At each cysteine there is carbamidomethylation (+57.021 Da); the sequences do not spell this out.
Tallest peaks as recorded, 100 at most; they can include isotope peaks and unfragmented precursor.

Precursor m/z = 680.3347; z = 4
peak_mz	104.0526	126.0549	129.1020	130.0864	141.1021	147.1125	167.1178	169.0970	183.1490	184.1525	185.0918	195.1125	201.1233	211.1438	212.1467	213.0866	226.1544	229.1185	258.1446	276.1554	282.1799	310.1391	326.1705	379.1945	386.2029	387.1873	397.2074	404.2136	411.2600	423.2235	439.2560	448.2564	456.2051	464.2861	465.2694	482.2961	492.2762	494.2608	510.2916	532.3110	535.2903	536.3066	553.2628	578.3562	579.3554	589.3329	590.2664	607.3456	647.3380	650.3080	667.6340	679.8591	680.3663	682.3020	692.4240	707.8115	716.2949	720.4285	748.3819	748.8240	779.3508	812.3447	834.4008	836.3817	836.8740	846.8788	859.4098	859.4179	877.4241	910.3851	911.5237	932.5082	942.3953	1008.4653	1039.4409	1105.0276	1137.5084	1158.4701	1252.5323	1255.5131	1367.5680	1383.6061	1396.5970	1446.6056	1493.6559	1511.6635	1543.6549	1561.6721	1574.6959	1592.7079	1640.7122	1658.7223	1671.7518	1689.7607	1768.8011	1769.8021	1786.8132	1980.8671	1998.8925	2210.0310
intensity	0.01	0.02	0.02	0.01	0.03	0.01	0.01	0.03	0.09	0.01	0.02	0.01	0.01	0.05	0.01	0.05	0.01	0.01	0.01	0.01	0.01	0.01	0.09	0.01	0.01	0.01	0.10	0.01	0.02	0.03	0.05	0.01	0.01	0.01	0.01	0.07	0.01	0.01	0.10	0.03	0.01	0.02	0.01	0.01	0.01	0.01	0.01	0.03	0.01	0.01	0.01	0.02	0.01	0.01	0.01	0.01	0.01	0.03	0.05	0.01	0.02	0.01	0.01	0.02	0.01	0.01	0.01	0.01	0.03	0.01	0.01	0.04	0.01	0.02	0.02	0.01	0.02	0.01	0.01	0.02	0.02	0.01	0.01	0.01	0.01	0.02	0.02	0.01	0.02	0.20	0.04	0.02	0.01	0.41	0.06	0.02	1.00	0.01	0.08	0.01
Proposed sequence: APLDIPIPDPPPKDDEMETDKQEK
Match probability: 0.99
Elemental formula: C118H188N28O43S; Intensity explained: 88%; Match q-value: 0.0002; Measured neutral mass: 2717.310 Da
Annotated peaks:
104.0526: immonium M
129.1020: y1-H2O
130.0864: y1-NH3
141.1021: a2
147.1125: y1
167.1178: PP-CO internal
169.0970: b2
183.1490: PL-CO internal
184.1525: PL-CO internal isotope
185.0918: PD-CO internal
195.1125: PP internal
201.1233: LD-CO internal
211.1438: PL internal
212.1467: PL internal isotope
213.0866: PD internal
226.1544: PK internal
229.1185: LD internal
258.1446: y2-H2O
276.1554: y2
282.1799: b3
310.1391: PDP internal
326.1705: PLD internal
379.1945: b4-H2O
386.2029: y3-H2O
387.1873: y3-NH3
397.2074: b4
404.2136: y3
423.2235: PIPD internal
439.2560: PLDI internal
456.2051: PKDD internal
482.2961: a5
492.2762: b5-H2O
510.2916: b5
532.3110: y4
535.2903: PPPKD internal
536.3066: PLDIP internal
553.2628: PPKDD internal
589.3329: b6-H2O
607.3456: b6
647.3380: y5
682.3020: PPKDDE internal
716.2949: PKDDEM internal
720.4285: b7
748.3819: y6
836.3817: y14-H2O++
859.4179: y7-H2O
877.4241: y7
932.5082: b9
1008.4653: y8
1105.0276: y19++
1137.5084: y9
1252.5323: y10
1367.5680: y11
1574.6959: y13-H2O
1592.7079: y13
1671.7518: y14-H2O
1689.7607: y14
1768.8011: y15-H2O
1769.8021: y15-H2O isotope
1786.8132: y15
1980.8671: y17-H2O
1998.8925: y17

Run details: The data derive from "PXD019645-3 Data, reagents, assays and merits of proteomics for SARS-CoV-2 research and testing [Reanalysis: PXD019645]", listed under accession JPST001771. Sample conditions: material: cells. The protein sample was treated with trypsin for digestion. The measurements were made on Orbitrap Fusion Lumos.